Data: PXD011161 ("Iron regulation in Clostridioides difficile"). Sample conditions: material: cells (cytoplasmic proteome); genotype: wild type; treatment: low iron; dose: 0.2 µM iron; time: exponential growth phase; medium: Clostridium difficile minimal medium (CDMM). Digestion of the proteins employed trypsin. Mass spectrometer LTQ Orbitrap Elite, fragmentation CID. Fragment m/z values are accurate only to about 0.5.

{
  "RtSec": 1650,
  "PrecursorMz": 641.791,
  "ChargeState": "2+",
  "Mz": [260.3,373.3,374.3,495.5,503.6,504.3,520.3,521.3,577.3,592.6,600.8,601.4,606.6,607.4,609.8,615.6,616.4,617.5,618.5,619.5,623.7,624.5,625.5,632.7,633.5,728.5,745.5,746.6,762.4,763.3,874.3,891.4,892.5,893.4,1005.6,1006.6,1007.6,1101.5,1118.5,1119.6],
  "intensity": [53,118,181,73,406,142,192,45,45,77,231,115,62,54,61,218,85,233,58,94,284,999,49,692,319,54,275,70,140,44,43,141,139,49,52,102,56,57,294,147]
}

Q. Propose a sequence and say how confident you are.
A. EFNM(+15.99)QNENLK (99%)

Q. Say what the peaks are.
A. y2 at 260.3, y5 at 617.5, y6 at 745.5, y8 at 1006.6, y8^2 at 503.6, y6-17 at 728.5, b3-18 at 373.3, b4-18 at 520.3, b6-18 at 762.4, b7-18 at 891.4, b8-18 at 1005.6, b9-18 at 1118.5, b3-17 or y3 at 374.3, precursor-18^2 at 632.7, y5 isotope at 618.5, y6 isotope at 746.6, b6-18 isotope at 763.3, y8 isotope at 1007.6

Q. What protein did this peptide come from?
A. Chromosome partition protein Smc (smc, A0AB74R098), residues 443 to 452.